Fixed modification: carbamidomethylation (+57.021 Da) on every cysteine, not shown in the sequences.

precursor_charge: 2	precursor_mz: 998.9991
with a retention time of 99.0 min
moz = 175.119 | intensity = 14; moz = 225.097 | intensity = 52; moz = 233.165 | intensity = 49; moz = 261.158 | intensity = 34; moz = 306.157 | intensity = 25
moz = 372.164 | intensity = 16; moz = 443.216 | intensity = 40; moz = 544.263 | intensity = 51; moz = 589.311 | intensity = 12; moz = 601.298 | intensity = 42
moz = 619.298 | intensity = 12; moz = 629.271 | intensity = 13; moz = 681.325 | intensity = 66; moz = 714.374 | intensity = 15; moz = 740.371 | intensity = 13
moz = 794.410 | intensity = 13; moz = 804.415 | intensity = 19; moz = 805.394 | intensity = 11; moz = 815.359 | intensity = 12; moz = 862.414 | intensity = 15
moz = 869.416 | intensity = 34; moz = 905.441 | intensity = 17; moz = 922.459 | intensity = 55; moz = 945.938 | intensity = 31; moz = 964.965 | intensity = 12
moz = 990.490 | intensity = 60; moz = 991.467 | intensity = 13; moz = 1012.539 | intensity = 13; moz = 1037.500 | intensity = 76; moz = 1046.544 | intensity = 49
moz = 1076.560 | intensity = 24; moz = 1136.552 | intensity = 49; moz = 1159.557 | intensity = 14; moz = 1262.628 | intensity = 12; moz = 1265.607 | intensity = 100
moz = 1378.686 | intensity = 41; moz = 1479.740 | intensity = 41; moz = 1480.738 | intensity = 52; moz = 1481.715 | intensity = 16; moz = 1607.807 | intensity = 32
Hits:
* FLEGATIEVDQIHTHMR [secure, 99%]
Modifications: none | Elemental formula: C87H137N25O27S | Calculated mass: 1995.9836 Da | Mass error: +0.0 ppm | Explained intensity: 72% | From protein: Transformation/transcription domain-associated protein (TRRAP, Q9Y4A5) | Species: Homo sapiens | Order taken from the database: F1-L2, G4-A5
Annotation:
* 1265.607 = y10
* 1037.500 = y8
* 681.325 = y5
* 990.490 = p-17^2+
* 922.459 = y7
* 1480.738 = y12 isotope
* 544.263 = y4
* 233.165 = a2
* 1136.552 = y9
* 601.298 = b6-18
* 1479.740 = y12
* 1378.686 = y11
* 443.216 = y3
* 261.158 = b2
* 1607.807 = y14
* 306.157 = y2
* 804.415 = y14^2+
* 905.441 = y7-17
* 714.374 = b7-18
* 175.119 = y1
* 740.371 = y12^2+
* 794.410 = y6
* 619.298 = b6

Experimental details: Biological source: Homo sapiens. Sample conditions: strain: K562; treatment: none (nuclear proteome); extract: nuclear extract, FASP digest; method: label-free, SAX fractionation; fraction: SAX pH 5. The proteins had been digested by trypsin. Frag. method: HCD.